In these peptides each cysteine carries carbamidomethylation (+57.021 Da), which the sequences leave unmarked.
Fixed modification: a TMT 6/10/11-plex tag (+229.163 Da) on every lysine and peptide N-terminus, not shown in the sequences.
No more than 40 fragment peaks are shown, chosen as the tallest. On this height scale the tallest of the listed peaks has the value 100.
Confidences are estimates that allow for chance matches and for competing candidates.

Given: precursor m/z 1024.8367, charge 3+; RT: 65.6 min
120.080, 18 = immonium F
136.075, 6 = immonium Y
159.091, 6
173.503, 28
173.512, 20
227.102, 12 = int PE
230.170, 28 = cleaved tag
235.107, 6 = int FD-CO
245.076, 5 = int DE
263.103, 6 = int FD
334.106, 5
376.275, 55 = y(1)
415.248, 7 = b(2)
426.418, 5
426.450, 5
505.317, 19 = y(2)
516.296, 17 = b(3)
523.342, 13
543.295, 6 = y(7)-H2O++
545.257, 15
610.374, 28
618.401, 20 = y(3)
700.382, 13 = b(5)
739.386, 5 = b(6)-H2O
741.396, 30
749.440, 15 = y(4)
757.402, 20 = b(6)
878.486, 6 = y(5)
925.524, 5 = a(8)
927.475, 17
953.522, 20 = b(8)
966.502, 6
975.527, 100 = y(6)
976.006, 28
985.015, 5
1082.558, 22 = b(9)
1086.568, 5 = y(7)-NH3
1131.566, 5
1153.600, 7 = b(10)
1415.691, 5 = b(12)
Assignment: ANTPSGPVEAFDFDEYQPEMLEK [very high, 99%]
Chemical formula: C132[13C]8H208N28[15N]2O45S | Theoretical neutral mass: 3071.4840 Da | Error: +1.4 ppm | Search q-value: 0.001 | Cleavage: one end was not made by the enzyme | Order not fixed by the main ion series: A1-N2, P4-S5, P7-V8, F11-D12, F13-Q17

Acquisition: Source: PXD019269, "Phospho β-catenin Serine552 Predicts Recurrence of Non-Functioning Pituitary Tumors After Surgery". The sample was obtained from Homo sapiens. The protein sample was treated with trypsin for digestion. The peptide ions were fragmented by HCD; the mass spectrometer was LTQ Orbitrap.